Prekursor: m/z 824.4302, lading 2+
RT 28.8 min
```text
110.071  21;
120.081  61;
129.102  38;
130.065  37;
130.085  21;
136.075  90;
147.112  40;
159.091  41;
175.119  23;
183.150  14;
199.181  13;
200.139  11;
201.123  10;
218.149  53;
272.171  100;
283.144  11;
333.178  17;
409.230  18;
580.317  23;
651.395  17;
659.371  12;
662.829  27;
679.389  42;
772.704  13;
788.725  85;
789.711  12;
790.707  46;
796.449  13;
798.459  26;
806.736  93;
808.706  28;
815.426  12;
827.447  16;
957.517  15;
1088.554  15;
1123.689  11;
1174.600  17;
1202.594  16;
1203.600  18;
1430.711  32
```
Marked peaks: 120.081 = Imm-F | 129.102 = y1-H2O | 130.085 = y1-NH3 | 147.112 = y1 | 200.139 = y2-H2O | 201.123 = y2-NH3 | 218.149 = y2 | 333.178 = y3 | 815.426 = p-H2O++ | 957.517 = b8 | 1088.554 = b9 | 1174.600 = a10 | 1202.594 = b10 | 1203.600 = b10 iso1 | 1430.711 = b12
Possible identities:
  ENFRPISLMNIDAK, probable
Mods: none; Theoretical neutral mass: 1646.8450 Da; Share of listed intensity explained: 31%; Bond coverage: 6 of 13; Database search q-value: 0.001; Source protein: LINE-1 retrotransposable element ORF2 protein (O00370); Organism: Homo sapiens; Neutral mass: 1646.846 Da; Residues the ladder does not order: E1-L8

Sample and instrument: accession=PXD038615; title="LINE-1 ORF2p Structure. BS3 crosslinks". Species sampled: Homo sapiens. Sample conditions: material: purified full-length ORF2p protein; treatment: BS3 cross-linker. The proteins were cleaved with trypsin. The fragmentation method was HCD, and the measurements were made on Orbitrap Exploris 480.